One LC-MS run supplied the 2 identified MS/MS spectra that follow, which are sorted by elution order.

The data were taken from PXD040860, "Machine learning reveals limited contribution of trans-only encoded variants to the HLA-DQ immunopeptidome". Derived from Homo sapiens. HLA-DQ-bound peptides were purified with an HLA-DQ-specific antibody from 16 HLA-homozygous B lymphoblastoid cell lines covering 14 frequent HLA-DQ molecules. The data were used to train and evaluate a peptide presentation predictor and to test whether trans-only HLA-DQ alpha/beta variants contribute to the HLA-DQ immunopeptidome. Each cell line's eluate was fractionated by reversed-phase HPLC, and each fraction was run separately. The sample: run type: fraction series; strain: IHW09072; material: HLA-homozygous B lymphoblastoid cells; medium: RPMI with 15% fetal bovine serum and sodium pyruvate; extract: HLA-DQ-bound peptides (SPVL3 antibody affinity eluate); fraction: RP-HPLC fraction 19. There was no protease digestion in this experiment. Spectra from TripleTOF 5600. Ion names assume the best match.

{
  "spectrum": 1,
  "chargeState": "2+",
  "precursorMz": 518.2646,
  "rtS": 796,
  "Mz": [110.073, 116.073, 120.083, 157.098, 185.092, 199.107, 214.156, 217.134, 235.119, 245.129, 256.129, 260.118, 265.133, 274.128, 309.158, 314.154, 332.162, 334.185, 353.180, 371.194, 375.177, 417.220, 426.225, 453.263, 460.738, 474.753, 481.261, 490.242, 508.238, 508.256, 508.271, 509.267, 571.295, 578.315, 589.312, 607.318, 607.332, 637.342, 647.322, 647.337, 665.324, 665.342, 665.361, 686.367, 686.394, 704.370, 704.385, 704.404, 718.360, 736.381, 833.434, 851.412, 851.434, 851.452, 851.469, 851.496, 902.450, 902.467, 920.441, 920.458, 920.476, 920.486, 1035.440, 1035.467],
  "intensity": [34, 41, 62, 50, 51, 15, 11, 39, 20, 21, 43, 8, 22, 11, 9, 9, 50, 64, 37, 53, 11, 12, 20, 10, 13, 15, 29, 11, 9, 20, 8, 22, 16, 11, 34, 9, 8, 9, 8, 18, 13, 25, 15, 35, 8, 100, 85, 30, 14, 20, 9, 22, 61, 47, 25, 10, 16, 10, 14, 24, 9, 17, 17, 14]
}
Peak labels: 116.07 is y1 +P; 371.19 is y4 +PGT; 508.26 is y5 +H; 607.32 is y6 +V; 704.37 is y7 +P; 851.43 is y8 +F; 426.23 is y8++; 474.75 is y9++ +P; 185.09 is b2 +SP; 332.16 is b3 +F; 665.34 is b6 +PVH; 920.46 is b9 +PGT; 460.74 is b9++; 199.11 is y2-H2O; 256.13 is y3-H2O; 353.18 is y4-H2O; 490.24 is y5-H2O; 589.31 is y6-H2O; 686.37 is y7-H2O; 833.43 is y8-H2O; 417.22 is y8-H2O++; 314.15 is b3-H2O; 647.34 is b6-H2O; 902.45 is b9-H2O; 157.10 is a2; 637.34 is a6; 509.27 is precursor-H2O++; 217.13 is int. PF-CO; 235.12 is int. HP; 245.13 is int. PF; 334.19 is int. PVH; 481.26 is int. FPVH; 578.32 is int. PFPVH; 110.07 is immonium H; 120.08 is immonium F
Peptide call: SPFPVHPGTP
Confidence: 0.98
Chemical formula: C49H70N12O13; Species: Bos taurus; Order not shown by the fragments: P7-T9

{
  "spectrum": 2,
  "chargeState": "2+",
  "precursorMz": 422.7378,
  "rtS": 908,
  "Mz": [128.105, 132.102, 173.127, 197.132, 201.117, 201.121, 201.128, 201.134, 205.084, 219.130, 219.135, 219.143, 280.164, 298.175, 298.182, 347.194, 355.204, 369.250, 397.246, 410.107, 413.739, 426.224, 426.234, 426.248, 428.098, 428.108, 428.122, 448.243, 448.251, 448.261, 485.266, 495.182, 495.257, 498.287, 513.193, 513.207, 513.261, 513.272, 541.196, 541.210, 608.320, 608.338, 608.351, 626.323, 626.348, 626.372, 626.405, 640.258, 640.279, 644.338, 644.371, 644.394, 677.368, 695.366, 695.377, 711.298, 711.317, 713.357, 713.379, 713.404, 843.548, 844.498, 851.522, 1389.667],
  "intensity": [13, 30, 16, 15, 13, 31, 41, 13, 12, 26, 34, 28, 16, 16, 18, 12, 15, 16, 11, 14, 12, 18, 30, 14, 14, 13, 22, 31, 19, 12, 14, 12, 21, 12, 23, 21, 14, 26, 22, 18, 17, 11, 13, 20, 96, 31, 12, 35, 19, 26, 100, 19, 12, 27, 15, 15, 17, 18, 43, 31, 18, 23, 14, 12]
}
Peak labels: 132.10 is y1 +L; 219.14 is y2 +S; 347.19 is y4 +GA; 448.24 is y5 +T; 644.37 is y7 +PV; 201.12 is b2 +VT; 298.18 is b3 +P; 397.25 is b4 +V; 498.29 is b5 +T; 626.35 is b7 +GA; 713.38 is b8 +S; 280.16 is b3-H2O; 608.34 is b7-H2O; 695.38 is b8-H2O; 173.13 is a2; 369.25 is a4; 413.74 is precursor-H2O++; 355.20 is int. PVTG; 426.23 is int. PVTGA; 513.27 is int. PVTGAS
Peptide call: VTPVTGASL
Confidence: 0.85
Chemical formula: C37H65N9O13; Species: Homo sapiens; Order not shown by the fragments: V1-T2, G6-A7